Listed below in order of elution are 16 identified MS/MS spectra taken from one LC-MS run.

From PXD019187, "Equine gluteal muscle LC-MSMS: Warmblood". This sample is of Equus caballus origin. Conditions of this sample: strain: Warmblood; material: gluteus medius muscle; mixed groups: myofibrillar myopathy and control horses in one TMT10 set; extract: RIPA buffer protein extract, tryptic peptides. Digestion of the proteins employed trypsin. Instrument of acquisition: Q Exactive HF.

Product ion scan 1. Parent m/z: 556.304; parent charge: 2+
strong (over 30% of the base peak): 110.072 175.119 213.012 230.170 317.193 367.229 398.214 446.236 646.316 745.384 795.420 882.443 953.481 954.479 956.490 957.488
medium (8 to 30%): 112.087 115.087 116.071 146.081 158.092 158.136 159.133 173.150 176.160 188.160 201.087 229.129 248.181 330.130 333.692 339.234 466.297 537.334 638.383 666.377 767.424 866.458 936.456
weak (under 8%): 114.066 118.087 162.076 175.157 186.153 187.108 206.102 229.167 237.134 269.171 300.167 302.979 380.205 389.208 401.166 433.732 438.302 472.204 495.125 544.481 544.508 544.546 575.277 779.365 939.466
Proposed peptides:
1. [+229.1629]-HVAEEAAR	firm, 99%
PTMs: a TMT 6/10/11-plex tag on the N-terminus; Matched intensity: 60%; Organism: Equus caballus
Fragment assignments: cleaved tag at 230.17; y1 at 175.12; b1 at 367.23; y7 at 745.38; H immonium at 110.07; b5²⁺ at 398.21; y3 at 317.19; y6 at 646.32; y4 at 446.24; b5 at 795.42; y1-NH3 at 158.09; b2 at 466.30; b4 at 666.38; a1 at 339.23; b6 at 866.46; b3 at 537.33; b4²⁺ at 333.69; y2-NH3 at 229.13; int. AEE at 330.13; a5 at 767.42; int. AE at 201.09; a4 at 638.38; R-NH3 immonium at 112.09; y3-NH3 at 300.17; b6²⁺ at 433.73; int. AEEA at 401.17; a2 at 438.30; y5 at 575.28; b5-H2O²⁺ at 389.21

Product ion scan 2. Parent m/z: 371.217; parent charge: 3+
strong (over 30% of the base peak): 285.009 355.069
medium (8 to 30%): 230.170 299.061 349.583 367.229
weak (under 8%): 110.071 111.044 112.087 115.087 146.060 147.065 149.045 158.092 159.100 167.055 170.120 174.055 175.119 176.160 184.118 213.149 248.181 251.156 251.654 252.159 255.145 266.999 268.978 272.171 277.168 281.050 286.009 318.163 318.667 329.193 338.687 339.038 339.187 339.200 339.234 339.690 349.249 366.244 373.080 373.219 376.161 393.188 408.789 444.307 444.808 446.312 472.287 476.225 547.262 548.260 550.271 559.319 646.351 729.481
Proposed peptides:
1. [+229.1629]-HVSSVTPR	good, 90%
PTMs: a TMT 6/10/11-plex tag on the N-terminus; Matched intensity: 17%; Organism: Equus caballus
Fragment assignments: b1 at 367.23; cleaved tag at 230.17; y1 at 175.12; H immonium at 110.07; y2-NH3 at 255.15; y5 at 559.32; y6 at 646.35; y2 at 272.17; y1-NH3 at 158.09; a1 at 339.23; R-NH3 immonium at 112.09; y3 at 373.22; b3²⁺ at 277.17; y4 at 472.29; b1²⁺ at 184.12

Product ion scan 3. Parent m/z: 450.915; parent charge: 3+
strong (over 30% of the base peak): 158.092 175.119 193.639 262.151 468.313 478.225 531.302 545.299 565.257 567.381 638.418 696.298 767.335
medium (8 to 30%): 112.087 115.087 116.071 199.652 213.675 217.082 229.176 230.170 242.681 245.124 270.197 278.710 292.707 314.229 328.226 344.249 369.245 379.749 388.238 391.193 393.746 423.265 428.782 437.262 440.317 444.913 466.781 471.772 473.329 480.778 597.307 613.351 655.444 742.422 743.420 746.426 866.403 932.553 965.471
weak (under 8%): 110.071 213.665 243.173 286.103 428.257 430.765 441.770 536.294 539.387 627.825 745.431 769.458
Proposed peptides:
1. [+229.1629]-RVVAMSSESR	firm, 99%
PTMs: a TMT 6/10/11-plex tag on the N-terminus; Matched intensity: 66%; Organism: Equus caballus
Fragment assignments: y2 at 262.15; y5 at 565.26; y1 at 175.12; b2-NH3 at 468.31; b4-NH3 at 638.42; b3-NH3 at 567.38; b8²⁺ at 545.30; y1-NH3 at 158.09; y6 at 696.30; b1²⁺ at 193.64; y7 at 767.34; y4 at 478.23; b7²⁺ at 480.78; b6²⁺ at 437.26; b4²⁺ at 328.23; cleaved tag at 230.17; R-NH3 immonium at 112.09; y2-NH3 at 245.12; b7-H2O²⁺ at 471.77; b5²⁺ at 393.75; b4 at 655.44; y3 at 391.19; y8 at 866.40; int. SE at 217.08; b3²⁺ at 292.71; y9 at 965.47; prec-H2O³⁺ at 444.91; b6-H2O²⁺ at 428.26; b8-H2O²⁺ at 536.29; b2²⁺ at 243.17; b5-NH3 at 769.46

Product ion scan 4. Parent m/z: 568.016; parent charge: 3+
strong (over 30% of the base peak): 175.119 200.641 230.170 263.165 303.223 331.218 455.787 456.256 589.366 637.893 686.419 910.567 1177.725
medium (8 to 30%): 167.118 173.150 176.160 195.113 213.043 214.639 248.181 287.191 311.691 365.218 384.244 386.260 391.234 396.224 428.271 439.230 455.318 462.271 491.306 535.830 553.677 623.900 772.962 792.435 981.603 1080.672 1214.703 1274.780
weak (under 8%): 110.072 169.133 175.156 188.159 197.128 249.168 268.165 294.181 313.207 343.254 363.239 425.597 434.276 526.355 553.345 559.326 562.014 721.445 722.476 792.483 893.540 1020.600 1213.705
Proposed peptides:
1. [+229.1629]-TPPPVAPK[+229.1629]PPSR	firm, 99%
PTMs: a TMT 6/10/11-plex tag on the N-terminus and a TMT 6/10/11-plex tag on K8; Matched intensity: 70%; Organism: Equus caballus
Fragment assignments: cleaved tag at 230.17; b1 at 331.22; y10²⁺ at 637.89; y6 at 910.57; y9²⁺ at 589.37; a1 at 303.22; y11²⁺ at 686.42; y6²⁺ at 455.79; y9 at 1177.73; y4 at 456.26; y1 at 175.12; y7 at 981.60; y10 at 1274.78; y4-NH3 at 439.23; y7²⁺ at 491.31; int. PP at 195.11; b2 at 428.27; int. PPPV at 391.23; int. PK[+229.1629] at 455.32; int. PPPVA at 462.27; int. PPVA at 365.22; b8²⁺ at 623.90; int. PP-CO at 167.12; y8 at 1080.67; int. PPPVAP at 559.33; y6-NH3 at 893.54; int. APK[+229.1629] at 526.36; int. PPV at 294.18; b5 at 721.45; int. PV at 197.13; int. PV-CO at 169.13; y10³⁺ at 425.60; prec-H2O³⁺ at 562.01; b6 at 792.48; int. PVAPK[+229.1629] at 722.48; int. PVA at 268.17

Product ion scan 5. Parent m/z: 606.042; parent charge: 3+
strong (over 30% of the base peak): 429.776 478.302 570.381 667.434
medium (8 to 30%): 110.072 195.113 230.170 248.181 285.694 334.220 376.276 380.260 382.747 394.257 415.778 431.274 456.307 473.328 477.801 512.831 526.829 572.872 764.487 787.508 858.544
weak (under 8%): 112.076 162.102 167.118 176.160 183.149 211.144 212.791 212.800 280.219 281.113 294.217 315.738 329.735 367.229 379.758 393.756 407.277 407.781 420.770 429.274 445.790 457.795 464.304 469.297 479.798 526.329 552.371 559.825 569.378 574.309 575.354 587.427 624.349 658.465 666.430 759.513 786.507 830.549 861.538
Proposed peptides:
1. [+229.1629]-K[+229.1629]AEAPPPPPPK[+229.1629]	firm, 99%
PTMs: a TMT 6/10/11-plex tag on the N-terminus, a TMT 6/10/11-plex tag on K1 and a TMT 6/10/11-plex tag on K11; Matched intensity: 74%; Organism: Equus caballus
Fragment assignments: b5²⁺ at 478.30; y3 at 570.38; b4²⁺ at 429.78; y4 at 667.43; y2 at 473.33; b3²⁺ at 394.26; cleaved tag at 230.17; y1 at 376.28; y5 at 764.49; b3 at 787.51; b6²⁺ at 526.83; y4²⁺ at 334.22; b4 at 858.54; int. PP at 195.11; y3²⁺ at 285.69; y5²⁺ at 382.75; y6²⁺ at 431.27; a4 at 830.55; b2²⁺ at 329.74; int. PP-CO at 167.12; a3 at 759.51; b1 at 587.43; b2 at 658.47; b4-H2O²⁺ at 420.77; y6 at 861.54; y7²⁺ at 479.80; b7²⁺ at 575.35; b1²⁺ at 294.22; b5-H2O²⁺ at 469.30; y3-H2O at 552.37

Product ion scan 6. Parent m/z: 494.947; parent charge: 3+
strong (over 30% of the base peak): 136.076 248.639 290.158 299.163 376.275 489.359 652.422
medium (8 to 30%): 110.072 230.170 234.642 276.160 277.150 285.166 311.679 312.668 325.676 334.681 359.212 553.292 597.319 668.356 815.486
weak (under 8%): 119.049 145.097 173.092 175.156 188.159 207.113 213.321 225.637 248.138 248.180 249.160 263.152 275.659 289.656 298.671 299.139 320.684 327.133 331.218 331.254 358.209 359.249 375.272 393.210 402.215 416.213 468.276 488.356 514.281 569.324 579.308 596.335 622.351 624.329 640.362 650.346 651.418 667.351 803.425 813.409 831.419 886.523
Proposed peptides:
1. [+229.1629]-EEPFVFEK[+229.1629]	good, 90%
PTMs: a TMT 6/10/11-plex tag on the N-terminus and a TMT 6/10/11-plex tag on K8; Matched intensity: 18%; Organism: Equus caballus
Fragment assignments: y1 at 376.28; b1 at 359.21; cleaved tag at 230.17; a1 at 331.22; b5 at 831.42; y1-NH3 at 359.25; b5-H2O at 813.41

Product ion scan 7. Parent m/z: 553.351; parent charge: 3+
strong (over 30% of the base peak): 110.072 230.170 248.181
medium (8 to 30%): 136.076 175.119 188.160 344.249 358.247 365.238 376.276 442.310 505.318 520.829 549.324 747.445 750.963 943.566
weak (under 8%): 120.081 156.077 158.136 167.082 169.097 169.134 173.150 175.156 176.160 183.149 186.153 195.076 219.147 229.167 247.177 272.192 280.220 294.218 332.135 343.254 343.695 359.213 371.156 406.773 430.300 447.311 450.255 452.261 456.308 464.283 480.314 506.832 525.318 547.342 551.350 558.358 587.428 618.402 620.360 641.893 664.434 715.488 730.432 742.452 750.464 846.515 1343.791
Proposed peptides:
1. [+229.1629]-K[+229.1629]QPVEIEK[+229.1629]	firm, 99%
PTMs: a TMT 6/10/11-plex tag on the N-terminus, a TMT 6/10/11-plex tag on K1 and a TMT 6/10/11-plex tag on K8; Matched intensity: 31%; Organism: Equus caballus
Fragment assignments: cleaved tag at 230.17; y1 at 376.28; b2²⁺ at 358.25; b5²⁺ at 520.83; y4 at 747.45; y2 at 505.32; y6 at 943.57; b1²⁺ at 294.22; y3 at 618.40; b4²⁺ at 456.31; b1 at 587.43; b2 at 715.49; b3²⁺ at 406.77; b7²⁺ at 641.89; y5 at 846.52

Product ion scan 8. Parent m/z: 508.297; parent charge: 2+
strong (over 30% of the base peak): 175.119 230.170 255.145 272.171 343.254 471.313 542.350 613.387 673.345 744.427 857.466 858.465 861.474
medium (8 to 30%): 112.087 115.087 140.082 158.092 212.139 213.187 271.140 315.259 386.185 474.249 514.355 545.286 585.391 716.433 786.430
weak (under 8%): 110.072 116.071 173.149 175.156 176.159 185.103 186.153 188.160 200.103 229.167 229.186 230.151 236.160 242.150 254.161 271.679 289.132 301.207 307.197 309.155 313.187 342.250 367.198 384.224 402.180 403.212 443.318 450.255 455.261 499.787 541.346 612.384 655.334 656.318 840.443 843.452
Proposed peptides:
1. [+229.1629]-IQAAMPR	firm, 99%
PTMs: a TMT 6/10/11-plex tag on the N-terminus; Matched intensity: 68%
Fragment assignments: b4 at 613.39; cleaved tag at 230.17; y2-NH3 at 255.15; b3 at 542.35; y6 at 673.35; y1 at 175.12; y2 at 272.17; b2 at 471.31; b5 at 744.43; b1 at 343.25; a1 at 315.26; int. QAA at 271.14; R-NH3 immonium at 112.09; y5 at 545.29; y1-NH3 at 158.09; a4 at 585.39; a5 at 716.43; y3-NH3 at 386.19; a3 at 514.36; y4 at 474.25; int. QA at 200.10; y3 at 403.21; y6-NH3 at 656.32; int. QAAM at 402.18; prec-NH3²⁺ at 499.79; a2 at 443.32; y2-H2O at 254.16

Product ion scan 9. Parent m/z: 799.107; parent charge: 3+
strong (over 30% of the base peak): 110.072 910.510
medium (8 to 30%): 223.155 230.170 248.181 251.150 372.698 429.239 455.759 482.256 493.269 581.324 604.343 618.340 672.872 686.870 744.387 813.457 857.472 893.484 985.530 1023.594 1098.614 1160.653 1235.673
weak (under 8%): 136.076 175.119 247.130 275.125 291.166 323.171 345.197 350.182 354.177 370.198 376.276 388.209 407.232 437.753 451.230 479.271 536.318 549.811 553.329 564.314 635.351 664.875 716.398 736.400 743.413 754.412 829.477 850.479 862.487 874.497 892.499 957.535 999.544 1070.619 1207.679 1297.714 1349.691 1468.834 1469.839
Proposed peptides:
1. [+229.1629]-DHVYLQLHHLPPQQLATR	firm, 99%
PTMs: a TMT 6/10/11-plex tag on the N-terminus; Matched intensity: 86%; Organism: Equus caballus
Fragment assignments: y8 at 910.51; H immonium at 110.07; b6²⁺ at 493.27; b6 at 985.53; b7 at 1098.61; y9 at 1023.59; b3 at 581.32; b5 at 857.47; b4 at 744.39; y10 at 1160.65; int. LH-CO at 223.16; b2 at 482.26; y8-NH3 at 893.48; b8²⁺ at 618.34; cleaved tag at 230.17; y7 at 813.46; y8²⁺ at 455.76; int. LH at 251.15; b4²⁺ at 372.70; b9²⁺ at 686.87; b8 at 1235.67; b5²⁺ at 429.24; b1 at 345.20; b7²⁺ at 549.81; int. HH at 275.13; y1 at 175.12; int. HH-CO at 247.13; int. PPQQ at 451.23; y11 at 1297.71; Y immonium at 136.08; a3 at 553.33; a8 at 1207.68; int. LHH at 388.21; b10²⁺ at 743.41; a7 at 1070.62; int. PPQQL at 564.31; y16²⁺ at 957.54; y7²⁺ at 407.23; b3²⁺ at 291.17; y6 at 716.40; int. PPQQLA at 635.35; y8-H2O at 892.50; int. PPQ at 323.17; int. PQQ at 354.18; a5 at 829.48

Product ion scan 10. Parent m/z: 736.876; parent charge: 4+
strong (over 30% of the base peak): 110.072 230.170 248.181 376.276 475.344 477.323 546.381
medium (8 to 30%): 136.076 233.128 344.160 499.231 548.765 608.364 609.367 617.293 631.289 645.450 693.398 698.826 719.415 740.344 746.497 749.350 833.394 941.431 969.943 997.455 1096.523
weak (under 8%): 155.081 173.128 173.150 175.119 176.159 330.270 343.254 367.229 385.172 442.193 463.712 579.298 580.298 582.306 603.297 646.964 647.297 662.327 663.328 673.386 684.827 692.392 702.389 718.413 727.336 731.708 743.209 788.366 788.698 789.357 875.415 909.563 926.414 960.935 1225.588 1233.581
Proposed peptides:
1. [+229.1629]-DNGDGTHAVHYTPATDGPYTVAVK[+229.1629]	firm, 99%
PTMs: a TMT 6/10/11-plex tag on the N-terminus and a TMT 6/10/11-plex tag on K24; Matched intensity: 67%; Organism: Equus caballus
Fragment assignments: y1 at 376.28; cleaved tag at 230.17; y3 at 546.38; y2 at 475.34; H immonium at 110.07; y4 at 645.45; b12²⁺ at 749.35; b17²⁺ at 969.94; b10²⁺ at 617.29; b12-H2O²⁺ at 740.34; b9 at 1096.52; b8²⁺ at 499.23; b11²⁺ at 698.83; b4 at 631.29; y5 at 746.50; b9²⁺ at 548.77; b14²⁺ at 833.39; b16²⁺ at 941.43; Y immonium at 136.08; b8 at 997.46; a4 at 603.30; b17-H2O²⁺ at 960.94; b17³⁺ M+1 at 647.30; b7²⁺ at 463.71; b6 at 789.36; int. PATDG at 442.19; b7 at 926.41; int. GP at 155.08; b17³⁺ at 646.96; b10 at 1233.58; int. PATD at 385.17; y6 at 909.56

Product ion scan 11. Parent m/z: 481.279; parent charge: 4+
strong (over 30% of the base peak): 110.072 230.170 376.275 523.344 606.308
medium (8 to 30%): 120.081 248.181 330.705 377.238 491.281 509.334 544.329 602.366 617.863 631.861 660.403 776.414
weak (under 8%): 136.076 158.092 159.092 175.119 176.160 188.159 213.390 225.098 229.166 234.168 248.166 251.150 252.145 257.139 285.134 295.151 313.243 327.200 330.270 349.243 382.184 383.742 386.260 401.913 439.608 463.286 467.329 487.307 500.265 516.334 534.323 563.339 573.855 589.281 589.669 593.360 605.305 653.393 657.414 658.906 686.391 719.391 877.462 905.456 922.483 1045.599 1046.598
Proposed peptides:
1. [+229.1629]-FNDLGEK[+229.1629]HFK[+229.1629]	firm, 99%
PTMs: a TMT 6/10/11-plex tag on the N-terminus, a TMT 6/10/11-plex tag on K7 and a TMT 6/10/11-plex tag on K10; Matched intensity: 80%; Organism: Equus caballus
Fragment assignments: H immonium at 110.07; cleaved tag at 230.17; b3 at 606.31; y2 at 523.34; y1 at 376.28; y6²⁺ at 602.37; b2 at 491.28; F immonium at 120.08; b7²⁺ at 631.86; b1 at 377.24; y3 at 660.40; int. GEK[+229.1629] at 544.33; y3²⁺ at 330.71; b5 at 776.41; y4²⁺ at 509.33; b6 at 905.46; b4 at 719.39; y7³⁺ at 439.61; y5²⁺ at 573.86; a1 at 349.24; int. EK[+229.1629] at 487.31; int. HF-CO at 257.14; a6 at 877.46; int. HF at 285.13; a2 at 463.29; y7²⁺ at 658.91; y6³⁺ at 401.91; y6-H2O²⁺ at 593.36; int. LGEK[+229.1629] at 657.41; b3-NH3 at 589.28

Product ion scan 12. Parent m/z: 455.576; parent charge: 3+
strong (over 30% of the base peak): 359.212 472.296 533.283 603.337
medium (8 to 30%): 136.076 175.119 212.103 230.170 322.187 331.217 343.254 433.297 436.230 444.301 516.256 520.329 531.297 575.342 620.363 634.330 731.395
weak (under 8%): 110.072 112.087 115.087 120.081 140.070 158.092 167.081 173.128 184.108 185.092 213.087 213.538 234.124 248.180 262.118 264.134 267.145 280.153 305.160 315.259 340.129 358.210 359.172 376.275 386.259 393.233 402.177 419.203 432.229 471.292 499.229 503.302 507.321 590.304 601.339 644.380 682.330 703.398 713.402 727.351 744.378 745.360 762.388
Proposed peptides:
1. [+229.1629]-ELMQTPNFR	firm, 99%
PTMs: a TMT 6/10/11-plex tag on the N-terminus; Matched intensity: 74%; Organism: Equus caballus
Fragment assignments: b2 at 472.30; y4 at 533.28; b1 at 359.21; b3 at 603.34; cleaved tag at 230.17; y1 at 175.12; a2 at 444.30; y3 at 436.23; b4 at 731.40; int. PN at 212.10; y5 at 634.33; a1 at 331.22; y4-NH3 at 516.26; y2 at 322.19; a3 at 575.34; y4²⁺ at 267.15; y3-NH3 at 419.20; F immonium at 120.08; y1-NH3 at 158.09; y2-NH3 at 305.16; y6-NH3 at 745.36; y6 at 762.39; a4 at 703.40; int. PN-CO at 184.11; int. PNF at 359.17; int. NF-CO at 234.12; y6-H2O at 744.38; int. NF at 262.12; R-NH3 immonium at 112.09

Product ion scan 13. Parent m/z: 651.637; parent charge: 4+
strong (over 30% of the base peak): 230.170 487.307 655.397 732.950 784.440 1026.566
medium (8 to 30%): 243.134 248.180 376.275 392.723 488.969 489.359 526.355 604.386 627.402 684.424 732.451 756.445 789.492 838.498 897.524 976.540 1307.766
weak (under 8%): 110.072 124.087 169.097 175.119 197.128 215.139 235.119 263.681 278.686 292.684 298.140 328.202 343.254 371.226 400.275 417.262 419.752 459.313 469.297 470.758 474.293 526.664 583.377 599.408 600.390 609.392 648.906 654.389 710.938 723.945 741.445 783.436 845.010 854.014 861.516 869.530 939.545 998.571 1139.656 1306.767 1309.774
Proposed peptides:
1. [+229.1629]-LGSPAEIEIPAK[+229.1629]TPHDLK[+229.1629]	firm, 99%
PTMs: a TMT 6/10/11-plex tag on the N-terminus, a TMT 6/10/11-plex tag on K12 and a TMT 6/10/11-plex tag on K18; Matched intensity: 83%
Fragment assignments: y9²⁺ at 732.95; b6 at 784.44; b8 at 1026.57; b3 at 487.31; b5 at 655.40; cleaved tag at 230.17; y2 at 489.36; y5 at 838.50; a5 at 627.40; y9³⁺ at 488.97; y1 at 376.28; y3 at 604.39; b7 at 897.52; a6 at 756.45; int. PAK[+229.1629] at 526.36; y10²⁺ at 789.49; y8²⁺ at 684.42; int. EI at 243.13; H immonium at 110.07; y11²⁺ at 854.01; int. EI-CO at 215.14; y4 at 741.45; int. PAE at 298.14; b1 at 343.25; b3-H2O at 469.30; a8 at 998.57; y6 at 939.55; b2 at 400.28; y7²⁺ at 648.91; y4²⁺ at 371.23; y9-H2O²⁺ at 723.95; a3 at 459.31; int. PH at 235.12; y5²⁺ at 419.75; y10³⁺ at 526.66; a7 at 869.53; y11-H2O²⁺ at 845.01; int. PA at 169.10; int. PAK[+229.1629]TPH at 861.52; b9 at 1139.66

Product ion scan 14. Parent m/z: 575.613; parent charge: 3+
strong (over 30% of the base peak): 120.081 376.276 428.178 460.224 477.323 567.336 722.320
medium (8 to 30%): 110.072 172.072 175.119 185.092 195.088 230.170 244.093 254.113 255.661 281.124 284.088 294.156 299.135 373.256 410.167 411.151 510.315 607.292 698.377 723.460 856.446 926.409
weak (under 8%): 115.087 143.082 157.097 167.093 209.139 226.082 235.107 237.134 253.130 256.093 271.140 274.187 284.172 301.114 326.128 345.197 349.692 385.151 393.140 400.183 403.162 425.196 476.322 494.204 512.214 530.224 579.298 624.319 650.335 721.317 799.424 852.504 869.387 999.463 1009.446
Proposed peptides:
1. [+229.1629]-DDFDFGTMGHVVR	firm, 99%
PTMs: a TMT 6/10/11-plex tag on the N-terminus; Matched intensity: 57%; Organism: Equus caballus
Fragment assignments: F immonium at 120.08; b4 at 722.32; b2 at 460.22; y5 at 567.34; H immonium at 110.07; cleaved tag at 230.17; y6 at 698.38; int. FDF at 410.17; y1 at 175.12; b3 at 607.29; b6 at 926.41; y3 at 373.26; y8 at 856.45; y4 at 510.32; int. GH at 195.09; y4²⁺ at 255.66; int. GHV at 294.16; y2 at 274.19; y5²⁺ at 284.17; y7 at 799.42; b5 at 869.39; int. GH-CO at 167.09; int. MGH at 326.13; int. HV at 237.13; b1 at 345.20; b7-H2O at 1009.45; y6²⁺ at 349.69; a3 at 579.30; int. HV-CO at 209.14; int. MGHV at 425.20

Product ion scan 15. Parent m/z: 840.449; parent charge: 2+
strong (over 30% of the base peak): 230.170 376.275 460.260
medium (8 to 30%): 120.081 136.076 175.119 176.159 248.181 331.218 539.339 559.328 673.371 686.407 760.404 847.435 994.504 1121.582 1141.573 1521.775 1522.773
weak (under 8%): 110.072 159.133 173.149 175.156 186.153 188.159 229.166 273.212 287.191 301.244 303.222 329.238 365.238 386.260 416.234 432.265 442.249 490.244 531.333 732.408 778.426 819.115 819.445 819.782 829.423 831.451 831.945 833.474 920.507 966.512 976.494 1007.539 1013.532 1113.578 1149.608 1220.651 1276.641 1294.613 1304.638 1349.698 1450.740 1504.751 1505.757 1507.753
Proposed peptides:
1. [+229.1629]-TEVNSSFFYK[+229.1629]	firm, 99%
PTMs: a TMT 6/10/11-plex tag on the N-terminus and a TMT 6/10/11-plex tag on K10; Matched intensity: 72%
Fragment assignments: cleaved tag at 230.17; y1 at 376.28; b2 at 460.26; y2 at 539.34; b1 at 331.22; y3 at 686.41; b3 at 559.33; b4 at 673.37; b6 at 847.44; Y immonium at 136.08; b7 at 994.50; b8 at 1141.57; F immonium at 120.08; y7 at 1121.58; b5 at 760.40; y6 at 1007.54; a6 at 819.45; a1 at 303.22; a2 at 432.27; prec-NH3²⁺ at 831.95; y4 at 833.47; a3 at 531.33; y5 at 920.51; y8 at 1220.65; b6-H2O at 829.42; a7 at 966.51; b7-H2O at 976.49; prec-H2O²⁺ at 831.45; a5 at 732.41; b9 at 1304.64; y9 at 1349.70; a8 at 1113.58; b2-H2O at 442.25; a9 at 1276.64

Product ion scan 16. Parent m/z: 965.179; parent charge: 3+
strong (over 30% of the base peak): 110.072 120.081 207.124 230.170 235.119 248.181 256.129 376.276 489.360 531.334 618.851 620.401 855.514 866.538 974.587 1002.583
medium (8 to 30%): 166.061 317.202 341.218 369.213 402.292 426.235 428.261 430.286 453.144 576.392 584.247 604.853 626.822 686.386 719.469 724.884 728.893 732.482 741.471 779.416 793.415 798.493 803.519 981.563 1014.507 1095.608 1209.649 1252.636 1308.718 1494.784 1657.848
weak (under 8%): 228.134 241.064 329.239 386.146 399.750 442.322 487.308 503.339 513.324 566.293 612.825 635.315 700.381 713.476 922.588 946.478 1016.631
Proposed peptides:
1. [+229.1629]-SITPLGGFPHYGEVNNDFVMLK[+229.1629]	firm, 99%
PTMs: a TMT 6/10/11-plex tag on the N-terminus and a TMT 6/10/11-plex tag on K22; Matched intensity: 76%; Organism: Equus caballus
Fragment assignments: b8 at 1002.58; F immonium at 120.08; b7 at 855.51; y1 at 376.28; cleaved tag at 230.17; b3 at 531.33; y3 at 620.40; int. PH-CO at 207.12; int. PH at 235.12; a8 at 974.59; y2 at 489.36; b10²⁺ at 618.85; H immonium at 110.07; y5 at 866.54; int. TPLG at 369.21; b2 at 430.29; b1 at 317.20; y4 at 719.47; y11 at 1494.78; b13²⁺ at 793.42; y8 at 1209.65; b5 at 741.47; b12²⁺ at 728.89; y7 at 1095.61; y12 at 1657.85; b6 at 798.49; y6 at 981.56; y9 at 1308.72; int. PHYGE at 584.25; a2 at 402.29; b17²⁺ at 1014.51; b11²⁺ at 700.38; y14²⁺ at 946.48; int. LGG at 228.13; b3-H2O at 513.32; a5 at 713.48; a3 at 503.34